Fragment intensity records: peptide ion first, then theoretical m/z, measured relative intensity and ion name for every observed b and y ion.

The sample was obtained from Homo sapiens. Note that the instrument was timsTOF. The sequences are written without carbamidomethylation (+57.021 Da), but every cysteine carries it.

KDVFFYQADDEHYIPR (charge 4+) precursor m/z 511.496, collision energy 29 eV
272.172, 43 (y2)
385.256, 18 (y3)
407.714, 43 (y6²⁺)
490.266, 31 (b4)
522.741, 91 (y8²⁺)
548.319, 100 (y4)
558.259, 44 (y9²⁺)
637.334, 34 (b5)
685.378, 12 (y5)
800.398, 47 (b6)
814.421, 34 (y6)
929.448, 15 (y7)
1044.474, 12 (y8)
1115.512, 15 (y9)

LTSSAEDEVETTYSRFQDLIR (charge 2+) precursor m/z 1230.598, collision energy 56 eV
288.203, 97 (y2)
401.287, 94 (y3)
516.314, 70 (y4)
833.352, 100 (b8)
1399.733, 47 (y11)

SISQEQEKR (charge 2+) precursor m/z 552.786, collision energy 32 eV
288.155, 83 (b3)
432.257, 30 (y3)
545.257, 60 (b5)
560.315, 35 (y4)
673.315, 59 (b6)
689.358, 77 (y5)
817.416, 64 (y6)
904.448, 100 (y7)

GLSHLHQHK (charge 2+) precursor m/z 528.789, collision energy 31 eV
284.172, 89 (y2)
508.288, 64 (b5)
549.289, 90 (y4)
645.347, 46 (b6)
662.373, 100 (y5)
773.405, 39 (b7)
799.432, 44 (y6)
886.464, 69 (y7)
910.464, 42 (b8)

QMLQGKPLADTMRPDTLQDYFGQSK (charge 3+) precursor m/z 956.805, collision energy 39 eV
501.249, 46 (b4)
566.293, 66 (y5)
729.357, 42 (y6)
841.921, 59 (b15²⁺)
843.401, 100 (y14²⁺)
951.439, 38 (y16²⁺)
1092.026, 52 (y19²⁺)
1184.584, 15 (y21²⁺)
1361.652, 16 (b24²⁺)

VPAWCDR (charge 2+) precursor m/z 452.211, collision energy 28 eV
450.177, 55 (y3)
454.245, 10 (b4)
636.256, 35 (y4)
707.293, 100 (y5)
804.346, 87 (y6)

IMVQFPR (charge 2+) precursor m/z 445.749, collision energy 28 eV
272.172, 34 (y2)
419.240, 34 (y3)
472.259, 20 (b4)
547.299, 38 (y4)
646.367, 100 (y5)
777.408, 87 (y6)

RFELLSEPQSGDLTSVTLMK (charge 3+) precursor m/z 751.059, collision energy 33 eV
433.219, 40 (b3)
492.285, 32 (y4)
546.303, 30 (b4)
576.302, 31 (y11²⁺)
591.353, 28 (y5)
659.388, 25 (b5)
678.385, 30 (y6)
688.858, 57 (y13²⁺)
746.420, 51 (b6)
779.433, 22 (y7)
875.462, 100 (b7)
892.517, 39 (y8)
972.515, 25 (b8)
1007.544, 45 (y9)
1064.566, 5 (y10)
1100.573, 26 (b9)
1151.598, 13 (y11)

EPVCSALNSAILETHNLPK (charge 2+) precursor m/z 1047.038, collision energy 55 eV
326.171, 54 (b3)
471.293, 59 (y4)
486.202, 54 (b4)
573.234, 100 (b5)
608.352, 26 (y5)
644.271, 19 (b6)
709.399, 85 (y6)
757.355, 46 (b7)
838.442, 49 (y7)
871.398, 60 (b8)
951.526, 36 (y8)
1064.610, 26 (y9)
1135.647, 14 (y10)
1222.679, 50 (y11)
1336.722, 54 (y12)

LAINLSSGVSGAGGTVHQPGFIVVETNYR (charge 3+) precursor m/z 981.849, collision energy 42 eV
412.255, 49 (b4)
525.340, 40 (b5)
647.843, 100 (y11²⁺)
682.315, 71 (y5)
756.425, 74 (b8)
855.493, 69 (b9)
973.000, 100 (y18²⁺)
1001.511, 57 (y19²⁺)
1045.027, 88 (y20²⁺)
1123.072, 68 (y22²⁺)
1127.605, 60 (b13)
1166.588, 57 (y23²⁺)
1210.104, 73 (y24²⁺)
1266.646, 80 (y25²⁺)
1294.679, 92 (y11)
1323.667, 36 (y26²⁺)

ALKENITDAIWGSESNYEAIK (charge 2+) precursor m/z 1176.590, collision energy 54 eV
331.234, 94 (y3)
442.266, 45 (b4)
460.277, 51 (y4)
623.340, 52 (y5)
669.393, 81 (b6)
737.383, 100 (y6)
824.415, 66 (y7)
885.468, 54 (b8)
956.505, 46 (b9)
1069.589, 15 (b10)
1097.511, 33 (y10)
1283.590, 21 (y11)
1396.674, 41 (y12)
1615.796, 31 (b15)

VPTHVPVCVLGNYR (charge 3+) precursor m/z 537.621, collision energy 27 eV
316.182, 45 (b6²⁺)
338.182, 36 (y2)
435.235, 37 (b4)
441.219, 6 (y7²⁺)
445.731, 41 (b8²⁺)
452.225, 87 (y3)
509.247, 100 (y4)
534.303, 53 (b5)
539.279, 43 (y9²⁺)
588.813, 50 (y10²⁺)
622.331, 89 (y5)
631.356, 36 (b6)
721.399, 37 (y6)
730.425, 35 (b7)
756.393, 52 (y13²⁺)
881.430, 45 (y7)
890.455, 59 (b8)
989.524, 18 (b9)
1077.551, 15 (y9)
1176.619, 20 (y10)